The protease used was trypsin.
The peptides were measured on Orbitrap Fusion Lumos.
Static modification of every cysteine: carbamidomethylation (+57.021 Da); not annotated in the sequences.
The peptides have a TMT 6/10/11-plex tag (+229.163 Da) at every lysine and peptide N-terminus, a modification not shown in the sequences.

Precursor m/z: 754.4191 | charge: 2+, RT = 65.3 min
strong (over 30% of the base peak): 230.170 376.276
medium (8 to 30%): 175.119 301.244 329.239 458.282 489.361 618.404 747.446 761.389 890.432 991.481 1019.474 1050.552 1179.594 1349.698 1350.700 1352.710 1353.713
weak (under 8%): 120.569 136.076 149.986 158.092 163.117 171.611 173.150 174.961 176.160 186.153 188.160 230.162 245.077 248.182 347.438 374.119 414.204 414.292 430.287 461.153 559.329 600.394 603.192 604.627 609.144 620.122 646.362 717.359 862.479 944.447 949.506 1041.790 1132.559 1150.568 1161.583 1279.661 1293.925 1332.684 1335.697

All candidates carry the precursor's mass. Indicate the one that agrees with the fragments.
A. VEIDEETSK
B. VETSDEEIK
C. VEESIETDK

Answer: B, VETSDEEIK.

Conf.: secure, 99%
Peak labels: cleaved tag (230.170), internal DE (245.077), a1 (301.244), b1 (329.239), internal DEE (374.119), y1 (376.276), a2 (430.287), b2 (458.282), internal SDEE (461.153), y2 (489.361), b3 (559.329), y3-H2O (600.394), y3 (618.404), b4 (646.362), y4 (747.446), b5 (761.389), y5 (862.479), b6 (890.432), y6 (949.506), a7 (991.481), b7 (1019.474), y7 (1050.552), b8 (1132.559), y8-H2O (1161.583), y8 (1179.594)